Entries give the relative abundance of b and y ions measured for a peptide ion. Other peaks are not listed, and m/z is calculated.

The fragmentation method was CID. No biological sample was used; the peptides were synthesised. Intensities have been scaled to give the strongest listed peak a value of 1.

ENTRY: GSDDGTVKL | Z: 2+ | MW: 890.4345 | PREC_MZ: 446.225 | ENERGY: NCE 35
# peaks
132.102  0.17 = y1
145.061  0.09 = b2
260.088  0.62 = b3
260.197  0.62 = y2
316.684  0.01 = y6^2
359.265  0.15 = y3
374.198  0.05 = y7^2
375.115  0.22 = b4
380.677  0.58 = b8^2
417.714  0.09 = y8^2
432.136  0.04 = b5
460.313  0.07 = y4
517.334  0.27 = y5
533.184  0.08 = b6
632.252  0.98 = b7
632.361  0.98 = y6
747.388  0.48 = y7
760.347  1.00 = b8
834.420  0.01 = y8

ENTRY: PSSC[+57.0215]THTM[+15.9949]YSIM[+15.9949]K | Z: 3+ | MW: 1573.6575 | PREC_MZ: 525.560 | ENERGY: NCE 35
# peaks
185.092  0.07 = b2
272.124  0.01 = b3
294.148  0.03 = y2
329.167  0.01 = y5^2
335.634  0.03 = b6^2
386.158  0.06 = b7^2
402.685  0.01 = y6^2
407.232  0.02 = y3
432.155  0.01 = b4
453.209  0.07 = y7^2
459.676  0.03 = b8^2
494.264  0.20 = y4
533.202  0.01 = b5
541.208  0.03 = b9^2
572.262  0.03 = y9^2
584.724  0.04 = b10^2
641.266  0.04 = b11^2
652.278  0.07 = y10^2
657.328  0.08 = y5
670.261  0.06 = b6
695.794  0.61 = y11^2
714.783  0.08 = b12^2
739.310  1.00 = y12^2
771.309  0.01 = b7
804.363  0.04 = y6
905.411  0.05 = y7
918.344  0.01 = b8
1042.470  0.01 = y8
1081.408  0.01 = b9
1143.517  0.01 = y9
1168.440  0.01 = b10
1281.524  0.01 = b11

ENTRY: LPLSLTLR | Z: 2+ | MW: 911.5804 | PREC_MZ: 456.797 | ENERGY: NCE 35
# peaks
175.119  0.01 = y1
211.144  0.09 = b2
251.671  0.01 = y4^2
288.203  0.01 = y2
295.187  0.01 = y5^2
324.228  0.03 = b3
351.729  0.02 = y6^2
389.251  0.06 = y3
400.255  1.00 = y7^2
411.260  0.02 = b4
502.335  0.07 = y4
524.344  0.01 = b5
589.367  0.24 = y5
625.392  0.01 = b6
702.451  0.26 = y6
738.476  0.01 = b7
799.504  0.06 = y7

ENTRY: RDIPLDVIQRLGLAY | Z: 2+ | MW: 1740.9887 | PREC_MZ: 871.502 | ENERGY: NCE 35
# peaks
253.118  0.01 = y2
272.135  0.06 = b2
366.202  0.01 = y3
385.219  0.04 = b3
405.229  0.01 = b7^2
423.224  0.01 = y4
461.771  0.01 = b8^2
467.279  0.01 = y8^2
482.272  0.01 = b4
525.801  0.01 = b9^2
536.308  0.01 = y5
574.327  0.01 = y10^2
595.356  0.06 = b5
603.851  0.06 = b10^2
630.869  0.01 = y11^2
660.393  0.02 = b11^2
679.396  0.01 = y12^2
688.904  0.03 = b12^2
692.409  0.04 = y6
710.383  0.85 = b6
735.938  0.01 = y13^2
745.446  0.06 = b13^2
780.965  0.16 = b14^2
793.451  0.01 = y14^2
809.452  0.07 = b7
820.468  0.02 = y7
922.536  0.07 = b8
933.552  0.05 = y8
1032.620  1.00 = y9
1050.594  0.05 = b9
1147.647  0.05 = y10
1206.695  0.01 = b10
1260.731  0.01 = y11
1319.779  0.01 = b11
1357.784  0.14 = y12
1376.801  0.01 = b12
1470.868  0.16 = y13
1489.885  0.01 = b13
1560.922  0.01 = b14
1585.895  0.03 = y14

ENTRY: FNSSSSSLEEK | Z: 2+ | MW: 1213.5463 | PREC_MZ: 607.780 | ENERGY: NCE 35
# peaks
262.119  0.37 = b2
276.155  0.08 = y2
303.161  0.01 = y5^2
349.151  0.09 = b3
390.193  0.01 = y7^2
405.198  0.07 = y3
436.183  0.03 = b4
477.225  0.02 = y9^2
518.282  0.05 = y4
523.215  0.03 = b5
534.246  0.03 = y10^2
692.346  0.18 = y6
697.279  0.01 = b7
779.378  0.35 = y7
810.363  0.02 = b8
866.410  0.31 = y8
939.405  0.05 = b9
953.442  1.00 = y9
1067.485  0.04 = y10
1068.448  0.06 = b10

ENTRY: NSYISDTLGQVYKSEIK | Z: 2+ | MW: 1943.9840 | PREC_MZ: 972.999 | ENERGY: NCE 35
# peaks
365.146  0.36 = b3
389.239  0.05 = y3
476.271  0.23 = y4
478.230  0.10 = b4
526.293  0.01 = y9^2
565.262  0.03 = b5
582.835  0.01 = y10^2
604.366  0.19 = y5
633.359  0.05 = y11^2
680.289  0.07 = b6
690.872  0.02 = y12^2
734.388  0.26 = y13^2
735.367  0.02 = b13^2
767.430  0.44 = y6
781.336  0.09 = b7
790.930  0.23 = y14^2
843.404  0.07 = b15^2
866.498  0.24 = y7
872.462  0.39 = y15^2
894.420  0.09 = b8
899.947  0.02 = b16^2
915.978  0.13 = y16^2
951.442  0.06 = b9
994.557  0.09 = y8
1051.578  1.00 = y9
1079.500  0.09 = b10
1164.662  0.27 = y10
1178.569  0.12 = b11
1265.710  0.61 = y11
1341.632  0.05 = b12
1380.737  0.25 = y12
1467.769  0.74 = y13
1469.727  0.08 = b13
1556.759  0.06 = b14
1580.853  0.17 = y14
1685.802  0.29 = b15
1743.916  0.01 = y15
1798.886  0.11 = b16
1830.948  0.01 = y16

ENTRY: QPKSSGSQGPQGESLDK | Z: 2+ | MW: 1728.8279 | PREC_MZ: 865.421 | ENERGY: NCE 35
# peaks
262.140  0.03 = y2
354.214  0.01 = b3
375.224  0.02 = y3
462.256  0.13 = y4
465.730  0.01 = y9^2
528.278  0.02 = b5
529.759  0.01 = y10^2
573.275  0.02 = y11^2
585.299  0.01 = b6
591.298  0.08 = y5
645.302  0.01 = y13^2
648.320  0.03 = y6
734.855  0.02 = b15^2
752.866  1.00 = y15^2
776.378  0.01 = y7
792.368  0.28 = b16^2
800.390  0.03 = b8
801.392  0.22 = y16^2
873.431  0.03 = y8
930.453  0.12 = y9
1058.511  0.02 = y10
1082.522  0.01 = b11
1145.543  0.02 = y11
1202.565  0.07 = y12
1268.587  0.04 = b13
1289.597  0.06 = y13
1376.629  0.10 = y14
1504.724  0.03 = y15

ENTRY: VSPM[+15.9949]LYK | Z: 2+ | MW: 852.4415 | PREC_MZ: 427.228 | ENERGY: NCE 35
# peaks
147.113  0.01 = y1
187.108  0.28 = b2
284.160  0.01 = b3
310.176  0.02 = y2
334.178  0.84 = y5^2
377.694  0.04 = y6^2
431.196  0.01 = b4
544.280  0.01 = b5
570.296  0.01 = y4
667.348  1.00 = y5
707.343  0.02 = b6
754.380  0.07 = y6

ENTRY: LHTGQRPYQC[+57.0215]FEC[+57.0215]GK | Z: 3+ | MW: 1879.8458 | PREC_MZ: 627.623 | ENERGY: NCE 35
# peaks
204.134  0.01 = y2
205.113  0.01 = b4^2
247.107  0.01 = y4^2
251.150  0.19 = b2
269.143  0.01 = b5^2
320.642  0.01 = y5^2
347.193  0.01 = b6^2
352.198  0.02 = b3
364.165  0.03 = y3
400.657  0.01 = y6^2
409.219  0.01 = b4
464.686  0.01 = y7^2
477.251  0.01 = b8^2
493.208  0.01 = y4
537.278  0.01 = b5
541.281  0.01 = b9^2
546.218  0.01 = y8^2
594.744  0.01 = y9^2
621.296  0.01 = b10^2
640.276  0.01 = y5
672.795  0.01 = y10^2
693.379  0.01 = b6
694.830  0.01 = b11^2
736.824  0.01 = y11^2
759.351  0.02 = b12^2
765.335  0.45 = y12^2
790.432  0.01 = b7
800.307  0.01 = y6
815.859  1.00 = y13^2
839.367  0.01 = b13^2
867.877  0.02 = b14^2
884.388  0.01 = y14^2
928.365  0.01 = y7
953.495  0.01 = b8
1081.554  0.01 = b9
1091.428  0.01 = y8
1188.481  0.01 = y9
1529.662  0.01 = y12

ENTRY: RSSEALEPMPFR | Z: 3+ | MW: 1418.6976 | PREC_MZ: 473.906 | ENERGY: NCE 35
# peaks
166.090  0.01 = b3^2
175.119  0.01 = y1
210.124  0.02 = y3^2
244.140  0.01 = b2
266.130  0.01 = b5^2
322.187  0.01 = y2
322.672  0.22 = b6^2
324.170  1.00 = y5^2
331.172  0.01 = b3
387.193  0.96 = b7^2
388.692  0.13 = y6^2
419.240  0.16 = y3
435.719  0.05 = b8^2
445.234  0.10 = y7^2
460.215  0.03 = b4
480.752  0.01 = y8^2
501.240  0.08 = b9^2
531.252  0.22 = b5
545.273  0.02 = y9^2
549.766  0.10 = b10^2
550.281  0.29 = y4
623.300  0.02 = b11^2
632.306  0.01 = y11^2
644.336  0.30 = b6
647.333  0.78 = y5
773.379  0.58 = b7
776.376  0.04 = y6
870.432  0.01 = b8
889.460  0.01 = y7
960.497  0.01 = y8
1001.472  0.01 = b9

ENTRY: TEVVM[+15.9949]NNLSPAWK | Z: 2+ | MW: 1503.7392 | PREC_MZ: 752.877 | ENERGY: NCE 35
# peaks
231.098  0.06 = b2
330.166  0.10 = b3
333.192  0.10 = y2
404.229  0.02 = y3
429.234  0.06 = b4
465.246  0.01 = y8^2
501.282  1.00 = y4
538.763  0.04 = y9^2
576.270  0.05 = b5
588.298  0.62 = y10^2
588.314  0.62 = y5
637.832  0.31 = y11^2
690.313  0.04 = b6
701.398  0.14 = y6
702.353  0.04 = y12^2
804.356  0.05 = b7
815.441  0.11 = y7
917.440  0.19 = b8
929.484  0.18 = y8
1004.472  0.31 = b9
1076.519  0.34 = y9
1101.525  0.01 = b10
1172.562  0.06 = b11
1175.588  0.21 = y10
1274.656  0.06 = y11
1358.641  0.10 = b12
1403.699  0.01 = y12

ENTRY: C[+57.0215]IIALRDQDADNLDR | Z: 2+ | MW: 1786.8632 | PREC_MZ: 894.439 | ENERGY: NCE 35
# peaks
274.122  0.01 = b2
290.146  0.01 = y2
387.206  0.02 = b3
403.230  0.02 = y3
458.243  0.03 = b4
517.273  0.58 = y4
531.228  0.01 = y9^2
543.274  0.02 = b9^2
571.327  0.02 = b5
578.793  0.01 = b10^2
609.279  0.01 = y10^2
632.300  0.03 = y5
636.306  0.02 = b11^2
665.821  0.02 = y11^2
693.328  0.01 = b12^2
701.339  0.02 = y12^2
703.337  0.81 = y6
727.428  0.06 = b6
749.870  0.01 = b13^2
757.882  0.03 = y13^2
807.383  0.01 = b14^2
814.424  0.03 = y14^2
818.364  0.04 = y7
842.455  0.35 = b7
946.422  0.19 = y8
970.514  0.03 = b8
1061.449  0.10 = y9
1085.541  1.00 = b9
1156.578  0.04 = b10
1217.551  0.01 = y10
1271.605  0.73 = b11
1330.635  0.01 = y11
1385.648  0.04 = b12
1498.732  0.02 = b13
1514.756  0.01 = y13
1613.759  0.30 = b14